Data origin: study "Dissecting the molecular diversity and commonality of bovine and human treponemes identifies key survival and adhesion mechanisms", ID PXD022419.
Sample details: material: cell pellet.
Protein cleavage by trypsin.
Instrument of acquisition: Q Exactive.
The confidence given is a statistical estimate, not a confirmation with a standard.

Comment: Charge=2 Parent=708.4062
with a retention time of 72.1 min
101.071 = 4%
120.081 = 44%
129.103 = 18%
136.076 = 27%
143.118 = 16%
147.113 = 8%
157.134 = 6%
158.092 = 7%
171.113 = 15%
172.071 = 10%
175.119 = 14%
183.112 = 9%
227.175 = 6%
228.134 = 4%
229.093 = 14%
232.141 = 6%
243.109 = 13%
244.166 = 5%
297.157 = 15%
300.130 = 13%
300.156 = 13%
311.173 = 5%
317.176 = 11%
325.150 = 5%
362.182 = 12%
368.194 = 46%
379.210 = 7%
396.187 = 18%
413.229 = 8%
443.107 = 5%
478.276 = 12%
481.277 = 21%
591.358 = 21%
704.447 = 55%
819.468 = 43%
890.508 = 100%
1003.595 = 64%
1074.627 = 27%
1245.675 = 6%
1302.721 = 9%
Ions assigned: 175.119 y1 +R; 232.141 y2 +G; 379.210 y3 +F; 478.276 y4 +V; 591.358 y5 +I; 704.447 y6 +I; 819.468 y7 +D; 890.508 y8 +A; 1003.595 y9 +L; 1074.627 y10 +A; 1245.675 y12 +GN; 1302.721 y13 +G; 171.113 b2 +LG; 228.134 b3 +G; 158.092 y1-NH3; 362.182 y3-NH3; 325.150 b4-NH3; 396.187 b5-NH3; 143.118 a2; 172.071 GN internal; 227.175 II internal; 229.093 GGN internal; 243.109 GNA internal; 300.130 GGNA internal; 300.156 LAD internal; 120.081 immonium F
Possible identities:
1. LGGNALADIIVFGR [99%]
Molecular formula: C64H106N18O18 | Precursor mass error: +3.2 ppm | Explained intensity: 75% | Bond coverage: 13 of 13